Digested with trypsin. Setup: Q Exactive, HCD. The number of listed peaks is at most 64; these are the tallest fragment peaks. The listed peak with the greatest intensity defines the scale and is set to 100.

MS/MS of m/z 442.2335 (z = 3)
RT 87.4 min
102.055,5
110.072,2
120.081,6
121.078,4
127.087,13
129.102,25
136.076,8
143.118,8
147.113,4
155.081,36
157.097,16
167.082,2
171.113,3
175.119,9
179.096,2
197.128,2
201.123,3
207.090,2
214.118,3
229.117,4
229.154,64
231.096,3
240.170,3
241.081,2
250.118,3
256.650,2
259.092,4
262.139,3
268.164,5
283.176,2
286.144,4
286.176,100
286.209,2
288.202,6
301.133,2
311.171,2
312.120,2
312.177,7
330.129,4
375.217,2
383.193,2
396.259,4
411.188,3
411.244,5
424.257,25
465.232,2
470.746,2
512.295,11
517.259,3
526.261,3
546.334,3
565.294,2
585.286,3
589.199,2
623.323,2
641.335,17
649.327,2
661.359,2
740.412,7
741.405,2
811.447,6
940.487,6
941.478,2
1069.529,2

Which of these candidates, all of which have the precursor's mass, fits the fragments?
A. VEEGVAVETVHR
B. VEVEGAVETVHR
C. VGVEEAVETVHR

Option: C; peptide: VGVEEAVETVHR. b and y ions that find a matching peak: 10 for A, 10 for B and 13 for C.

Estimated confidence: secure
Peak labels: {"102.055": "imm(E)", "110.072": "imm(H)", "129.102": "a2", "157.097": "b2", "175.119": "y1", "256.650": "y4 2+", "312.120": "int. EEA-H2O", "312.177": "y2", "330.129": "int. EEA", "411.244": "y3", "470.746": "y8 2+", "512.295": "y4", "526.261": "y9-H2O 2+", "585.286": "b6", "623.323": "y5-H2O", "641.335": "y5", "740.412": "y6", "811.447": "y7", "940.487": "y8", "1069.529": "y9"}